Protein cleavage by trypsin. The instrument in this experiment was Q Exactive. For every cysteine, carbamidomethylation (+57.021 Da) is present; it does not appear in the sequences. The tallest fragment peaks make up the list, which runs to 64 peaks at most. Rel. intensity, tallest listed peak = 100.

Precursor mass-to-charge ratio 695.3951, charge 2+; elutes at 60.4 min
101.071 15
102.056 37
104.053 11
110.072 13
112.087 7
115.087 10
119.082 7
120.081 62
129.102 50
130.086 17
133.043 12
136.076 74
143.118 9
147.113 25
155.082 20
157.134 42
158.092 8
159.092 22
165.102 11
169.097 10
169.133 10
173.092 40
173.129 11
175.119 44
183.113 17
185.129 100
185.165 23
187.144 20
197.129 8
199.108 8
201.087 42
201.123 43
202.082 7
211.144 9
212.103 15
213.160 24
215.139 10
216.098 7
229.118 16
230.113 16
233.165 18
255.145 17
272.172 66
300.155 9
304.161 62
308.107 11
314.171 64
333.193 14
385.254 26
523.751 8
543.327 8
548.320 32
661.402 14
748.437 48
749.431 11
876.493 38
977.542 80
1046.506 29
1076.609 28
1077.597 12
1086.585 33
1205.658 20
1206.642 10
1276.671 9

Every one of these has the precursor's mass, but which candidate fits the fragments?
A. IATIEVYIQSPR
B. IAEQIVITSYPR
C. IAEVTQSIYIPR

The answer is C. Counting the matched b and y ions gives 5 for A, 7 for B and 12 for C.

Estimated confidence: 99%
Annotated peaks: imm(Q) = 101.07, imm(E) = 102.06, imm(R-17) = 112.09, imm(Y) = 136.08, a(2) = 157.13, y(1)-17 = 158.09, int(AE-28) = 173.09, int(VT-28) = 173.13, y(1) = 175.12, int(VT-18) = 183.11, b(2) = 185.13, int(AE) = 201.09, int(VT) = 201.12, int(IP) = 211.14, int(TQ-18) = 212.10, int(QS) = 216.10, int(EV) = 229.12, int(TQ) = 230.11, y(2)-17 = 255.15, y(2) = 272.17, int(AEV) = 300.16, b(3) = 314.17, y(3) = 385.25, y(4) = 548.32, y(5) = 661.40, y(6) = 748.44, y(7) = 876.49, y(8) = 977.54, y(9) = 1076.61, y(10) = 1205.66